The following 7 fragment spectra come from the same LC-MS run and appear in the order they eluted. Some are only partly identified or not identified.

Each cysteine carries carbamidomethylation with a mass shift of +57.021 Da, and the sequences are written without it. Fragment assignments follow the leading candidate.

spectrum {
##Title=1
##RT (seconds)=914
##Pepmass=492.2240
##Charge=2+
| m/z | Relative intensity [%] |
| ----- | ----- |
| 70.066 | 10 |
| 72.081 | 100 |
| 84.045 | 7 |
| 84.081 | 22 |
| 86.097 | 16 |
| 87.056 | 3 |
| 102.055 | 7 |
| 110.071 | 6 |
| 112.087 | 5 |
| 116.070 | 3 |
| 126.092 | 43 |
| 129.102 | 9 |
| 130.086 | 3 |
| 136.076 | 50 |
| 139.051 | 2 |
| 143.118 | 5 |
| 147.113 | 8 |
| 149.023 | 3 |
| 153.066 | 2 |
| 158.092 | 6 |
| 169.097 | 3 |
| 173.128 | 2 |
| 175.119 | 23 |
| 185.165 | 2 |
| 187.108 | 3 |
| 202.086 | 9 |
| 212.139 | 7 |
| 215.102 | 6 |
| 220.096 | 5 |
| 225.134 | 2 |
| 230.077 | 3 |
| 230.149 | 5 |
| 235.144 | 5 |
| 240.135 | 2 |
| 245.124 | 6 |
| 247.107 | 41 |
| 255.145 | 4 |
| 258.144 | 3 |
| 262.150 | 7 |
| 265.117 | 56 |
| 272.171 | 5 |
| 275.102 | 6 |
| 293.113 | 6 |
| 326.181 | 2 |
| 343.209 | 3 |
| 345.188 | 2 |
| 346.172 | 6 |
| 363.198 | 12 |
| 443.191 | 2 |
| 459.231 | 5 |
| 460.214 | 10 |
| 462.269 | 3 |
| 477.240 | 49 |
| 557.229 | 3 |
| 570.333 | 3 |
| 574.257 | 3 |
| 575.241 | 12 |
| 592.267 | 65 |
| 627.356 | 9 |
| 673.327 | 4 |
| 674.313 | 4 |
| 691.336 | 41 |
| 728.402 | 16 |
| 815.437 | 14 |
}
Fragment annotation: y1 at 175.119, y2 at 262.150, y3 at 363.198, y4 at 477.240, y5 at 592.267, y6 at 691.336, y6 2+ at 346.172, b2 at 293.113, y1-NH3 at 158.092, y2-NH3 at 245.124, y3-H2O at 345.188, y4-H2O at 459.231, y4-NH3 at 460.214, y5-H2O at 574.257, y5-NH3 at 575.241, y6-H2O at 673.327, y6-NH3 at 674.313, b2-H2O at 275.102, a1 at 102.055, a2 at 265.117, internal VD-CO at 187.108, internal VD at 215.102, internal DN at 230.077, V immonium at 72.081, E-H2O immonium at 84.045, N immonium at 87.056, R-NH3 immonium at 112.087, Y immonium at 136.076
Putative peptide: EYVDNTSR
Confidence: 99%

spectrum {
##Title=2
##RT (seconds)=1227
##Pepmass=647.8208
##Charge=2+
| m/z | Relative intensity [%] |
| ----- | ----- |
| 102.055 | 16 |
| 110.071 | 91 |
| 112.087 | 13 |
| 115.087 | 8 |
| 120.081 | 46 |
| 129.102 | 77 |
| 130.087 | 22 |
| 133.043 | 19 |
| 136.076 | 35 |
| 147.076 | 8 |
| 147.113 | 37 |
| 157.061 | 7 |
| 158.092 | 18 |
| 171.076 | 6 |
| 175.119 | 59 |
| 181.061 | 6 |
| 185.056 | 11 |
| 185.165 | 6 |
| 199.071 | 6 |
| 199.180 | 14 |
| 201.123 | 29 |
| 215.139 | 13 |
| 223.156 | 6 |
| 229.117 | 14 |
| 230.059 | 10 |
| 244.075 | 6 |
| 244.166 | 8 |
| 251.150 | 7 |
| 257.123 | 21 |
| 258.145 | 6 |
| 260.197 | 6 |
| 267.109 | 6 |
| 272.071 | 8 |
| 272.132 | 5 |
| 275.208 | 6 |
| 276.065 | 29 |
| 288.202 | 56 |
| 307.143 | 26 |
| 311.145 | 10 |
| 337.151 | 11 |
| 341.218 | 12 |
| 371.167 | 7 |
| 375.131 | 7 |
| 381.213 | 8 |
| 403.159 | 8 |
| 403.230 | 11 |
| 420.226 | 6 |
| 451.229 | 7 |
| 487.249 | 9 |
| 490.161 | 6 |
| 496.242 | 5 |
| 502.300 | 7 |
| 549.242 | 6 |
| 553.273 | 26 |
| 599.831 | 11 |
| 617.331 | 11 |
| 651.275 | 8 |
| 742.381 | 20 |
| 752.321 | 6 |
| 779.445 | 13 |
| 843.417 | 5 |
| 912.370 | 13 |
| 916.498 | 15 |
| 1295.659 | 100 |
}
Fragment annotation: y1 at 175.119, y4 at 553.273, y7 at 912.370, b6 at 742.381, b7 at 843.417, y1-NH3 at 158.092, y2-NH3 at 272.132, y5-NH3 at 651.275, a2 at 199.180, E immonium at 102.055, R-NH3 immonium at 112.087, Y immonium at 136.076
Putative peptide: IIRDEDTYNR
Confidence: 90%

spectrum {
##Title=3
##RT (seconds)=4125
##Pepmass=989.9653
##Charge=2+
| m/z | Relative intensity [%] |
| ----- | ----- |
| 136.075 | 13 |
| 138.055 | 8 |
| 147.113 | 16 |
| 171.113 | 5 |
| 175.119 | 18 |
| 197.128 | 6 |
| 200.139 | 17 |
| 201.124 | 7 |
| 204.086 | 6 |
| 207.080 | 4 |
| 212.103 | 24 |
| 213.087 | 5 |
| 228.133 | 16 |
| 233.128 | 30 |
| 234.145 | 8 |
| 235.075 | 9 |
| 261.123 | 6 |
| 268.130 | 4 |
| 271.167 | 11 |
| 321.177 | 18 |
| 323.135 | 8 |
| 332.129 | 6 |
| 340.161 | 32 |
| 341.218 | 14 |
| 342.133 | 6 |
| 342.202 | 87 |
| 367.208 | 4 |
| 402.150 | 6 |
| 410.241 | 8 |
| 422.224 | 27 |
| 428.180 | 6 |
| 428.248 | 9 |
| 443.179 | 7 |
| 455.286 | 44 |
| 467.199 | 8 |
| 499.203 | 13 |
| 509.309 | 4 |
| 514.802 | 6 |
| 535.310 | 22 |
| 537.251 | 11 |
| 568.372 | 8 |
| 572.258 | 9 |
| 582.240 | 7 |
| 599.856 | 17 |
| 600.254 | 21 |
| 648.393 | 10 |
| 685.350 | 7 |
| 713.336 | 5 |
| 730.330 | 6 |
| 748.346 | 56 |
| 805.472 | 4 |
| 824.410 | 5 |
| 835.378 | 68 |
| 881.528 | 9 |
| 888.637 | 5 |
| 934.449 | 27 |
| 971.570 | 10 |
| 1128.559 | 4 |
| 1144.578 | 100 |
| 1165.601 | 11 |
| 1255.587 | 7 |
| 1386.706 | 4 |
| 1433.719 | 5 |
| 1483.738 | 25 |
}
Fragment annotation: y1 at 147.113, y2 at 234.145, y3 at 321.177, y5 at 537.251, y7 at 748.346, y8 at 835.378, y9 at 934.449, y11 at 1144.578, y14 at 1483.738, b2 at 235.075, b3 at 332.129, y7-H2O at 730.330, b3-CH4SO at 268.130, a2 at 207.080, internal PNQ at 340.161, internal PNTD at 428.180, Y immonium at 136.075
Putative peptide: M[+15.9949]SPYPNQPIVSPNTDSSK at M+1
Confidence: 85%

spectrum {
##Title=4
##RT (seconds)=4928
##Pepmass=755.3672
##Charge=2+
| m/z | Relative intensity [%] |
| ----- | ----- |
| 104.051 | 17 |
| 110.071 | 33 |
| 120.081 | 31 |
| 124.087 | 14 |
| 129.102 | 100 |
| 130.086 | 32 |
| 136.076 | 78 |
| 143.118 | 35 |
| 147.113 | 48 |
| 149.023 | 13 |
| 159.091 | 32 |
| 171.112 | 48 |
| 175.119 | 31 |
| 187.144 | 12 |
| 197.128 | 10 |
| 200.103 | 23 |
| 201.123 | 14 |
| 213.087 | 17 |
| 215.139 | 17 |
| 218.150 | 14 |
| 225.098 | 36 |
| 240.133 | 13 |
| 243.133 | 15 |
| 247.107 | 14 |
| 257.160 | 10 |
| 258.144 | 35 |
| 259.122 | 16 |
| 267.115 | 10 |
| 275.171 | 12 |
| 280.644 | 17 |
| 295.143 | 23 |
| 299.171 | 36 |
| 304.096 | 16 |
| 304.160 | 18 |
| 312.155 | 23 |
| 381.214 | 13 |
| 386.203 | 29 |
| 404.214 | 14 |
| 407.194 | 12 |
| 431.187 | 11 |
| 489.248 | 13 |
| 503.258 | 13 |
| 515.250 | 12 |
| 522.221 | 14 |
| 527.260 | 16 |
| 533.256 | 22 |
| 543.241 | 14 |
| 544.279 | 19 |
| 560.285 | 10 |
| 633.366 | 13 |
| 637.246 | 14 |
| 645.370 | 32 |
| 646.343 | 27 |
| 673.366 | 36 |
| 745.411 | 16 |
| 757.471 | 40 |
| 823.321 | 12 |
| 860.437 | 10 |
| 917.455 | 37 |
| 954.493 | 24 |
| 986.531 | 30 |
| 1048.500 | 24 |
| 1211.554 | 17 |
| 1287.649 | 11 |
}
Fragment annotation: y1 at 147.113, y2 at 275.171, y3 at 404.214, y4 at 533.256, y5 at 646.343, y6 at 745.411, y7 at 860.437, y8 at 917.455, y9 at 1048.500, y10 at 1211.554, b2 at 171.112, b3 at 299.171, y1-H2O at 129.102, y1-NH3 at 130.086, y2-H2O at 257.160, y2-NH3 at 258.144, y3-H2O at 386.203, y4-H2O at 515.250, a2 at 143.118, internal MGD at 304.096, M immonium at 104.051, Y immonium at 136.076
Putative peptide: VAQYMGDVLEEQK
Confidence: 99%

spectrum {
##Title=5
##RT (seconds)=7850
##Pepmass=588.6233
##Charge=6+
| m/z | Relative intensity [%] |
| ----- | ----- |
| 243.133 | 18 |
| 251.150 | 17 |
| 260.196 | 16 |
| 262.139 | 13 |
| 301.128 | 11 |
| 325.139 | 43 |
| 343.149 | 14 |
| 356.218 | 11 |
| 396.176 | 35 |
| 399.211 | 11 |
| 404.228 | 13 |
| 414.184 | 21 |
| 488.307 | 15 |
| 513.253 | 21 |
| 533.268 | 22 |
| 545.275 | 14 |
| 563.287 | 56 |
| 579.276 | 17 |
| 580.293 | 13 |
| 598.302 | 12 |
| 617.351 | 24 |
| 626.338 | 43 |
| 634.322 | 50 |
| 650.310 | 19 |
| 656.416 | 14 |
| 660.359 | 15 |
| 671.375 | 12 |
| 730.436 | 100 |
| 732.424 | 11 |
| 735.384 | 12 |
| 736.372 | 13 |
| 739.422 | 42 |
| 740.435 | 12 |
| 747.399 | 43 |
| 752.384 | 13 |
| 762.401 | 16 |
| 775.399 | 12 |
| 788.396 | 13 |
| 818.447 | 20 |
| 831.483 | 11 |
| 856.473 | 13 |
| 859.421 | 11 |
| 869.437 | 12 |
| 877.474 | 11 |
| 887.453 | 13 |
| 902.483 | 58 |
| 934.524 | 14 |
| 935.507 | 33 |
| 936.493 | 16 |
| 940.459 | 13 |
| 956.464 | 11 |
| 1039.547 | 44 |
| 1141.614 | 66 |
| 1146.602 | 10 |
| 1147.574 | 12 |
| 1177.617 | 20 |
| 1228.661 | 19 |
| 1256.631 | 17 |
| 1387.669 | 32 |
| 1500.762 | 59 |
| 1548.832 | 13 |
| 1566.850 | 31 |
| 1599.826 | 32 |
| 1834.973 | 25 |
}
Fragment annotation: y3 at 399.211, y4 at 513.253, y5 at 626.338, y6 at 739.422, y7 at 902.483, y8 at 1039.547
Putative peptide: INATNM[+15.9949]GDDTALHLAAAHGHFDVVHYLLNSHR
Confidence: 60%

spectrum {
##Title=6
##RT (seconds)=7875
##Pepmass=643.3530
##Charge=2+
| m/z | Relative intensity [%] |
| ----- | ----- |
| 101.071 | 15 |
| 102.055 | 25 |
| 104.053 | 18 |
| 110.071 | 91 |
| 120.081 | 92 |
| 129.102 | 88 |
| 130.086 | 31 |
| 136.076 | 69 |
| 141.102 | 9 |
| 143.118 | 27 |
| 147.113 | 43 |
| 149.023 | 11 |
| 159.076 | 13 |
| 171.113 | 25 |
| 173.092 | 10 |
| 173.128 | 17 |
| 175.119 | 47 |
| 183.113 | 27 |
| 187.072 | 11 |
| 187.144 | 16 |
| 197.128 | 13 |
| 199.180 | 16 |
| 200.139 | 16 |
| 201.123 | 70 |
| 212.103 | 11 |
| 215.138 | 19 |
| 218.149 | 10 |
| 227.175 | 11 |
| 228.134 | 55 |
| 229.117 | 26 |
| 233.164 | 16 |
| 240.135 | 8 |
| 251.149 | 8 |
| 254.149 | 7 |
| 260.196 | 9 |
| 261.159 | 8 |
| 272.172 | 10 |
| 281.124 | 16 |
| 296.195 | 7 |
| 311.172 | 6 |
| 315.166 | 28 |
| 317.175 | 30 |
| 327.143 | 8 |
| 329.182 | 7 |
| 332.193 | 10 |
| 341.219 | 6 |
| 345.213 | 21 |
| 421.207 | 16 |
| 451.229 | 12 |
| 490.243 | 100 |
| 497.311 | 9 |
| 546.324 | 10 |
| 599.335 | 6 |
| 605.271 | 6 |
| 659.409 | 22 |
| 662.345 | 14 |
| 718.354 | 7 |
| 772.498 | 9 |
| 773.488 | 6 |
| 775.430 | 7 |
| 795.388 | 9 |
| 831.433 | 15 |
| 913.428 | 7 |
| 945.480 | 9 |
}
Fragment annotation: y1 at 175.119, y4 at 490.243, y5 at 605.271, y6 at 718.354, y7 at 831.433, y8 at 945.480, b2 at 228.134, b3 at 341.219, a2 at 200.139, M immonium at 104.053
Putative peptide: LNLNILDPSMR
Confidence: 99%
Apparently also in the isolation window: VAGTWILTINAK (2+), giving y1 at 147.113, b2 at 171.113, y2 at 218.149, b4 at 329.182, y3 at 332.193, y5 at 546.324, y6 at 659.409

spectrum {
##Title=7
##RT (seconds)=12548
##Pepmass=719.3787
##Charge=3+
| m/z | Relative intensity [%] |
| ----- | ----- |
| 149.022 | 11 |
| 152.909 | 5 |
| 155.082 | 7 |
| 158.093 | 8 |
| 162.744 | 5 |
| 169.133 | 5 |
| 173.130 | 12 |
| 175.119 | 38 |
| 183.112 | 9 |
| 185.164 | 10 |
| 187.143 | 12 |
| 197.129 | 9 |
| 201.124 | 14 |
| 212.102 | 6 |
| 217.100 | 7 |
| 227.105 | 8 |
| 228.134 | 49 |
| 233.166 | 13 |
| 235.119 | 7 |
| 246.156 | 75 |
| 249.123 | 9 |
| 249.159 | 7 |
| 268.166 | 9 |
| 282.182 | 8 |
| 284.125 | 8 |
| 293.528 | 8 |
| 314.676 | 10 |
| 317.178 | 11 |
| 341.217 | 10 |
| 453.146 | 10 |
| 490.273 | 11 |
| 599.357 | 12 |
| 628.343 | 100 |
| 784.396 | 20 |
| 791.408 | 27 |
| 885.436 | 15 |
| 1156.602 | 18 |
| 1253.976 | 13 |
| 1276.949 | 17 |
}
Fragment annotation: y1 at 175.119, y2 at 246.156, y6 at 628.343, y6 2+ at 314.676, y7 at 791.408, b2 at 228.134, b3 at 341.217, y1-NH3 at 158.093, internal PG at 155.082, internal PGL at 268.166
Putative peptide: LNLAFLATLFNM[+15.9949]YPGLDAR
Confidence: 90%

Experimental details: Sample organism: Schistosoma mansoni. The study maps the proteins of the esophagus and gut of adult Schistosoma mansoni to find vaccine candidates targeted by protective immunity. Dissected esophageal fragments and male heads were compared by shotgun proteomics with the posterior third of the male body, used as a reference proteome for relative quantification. The sample: material: male head; time: adult, 45 days after mouse infection; sex: male. Proteolytic enzyme: trypsin.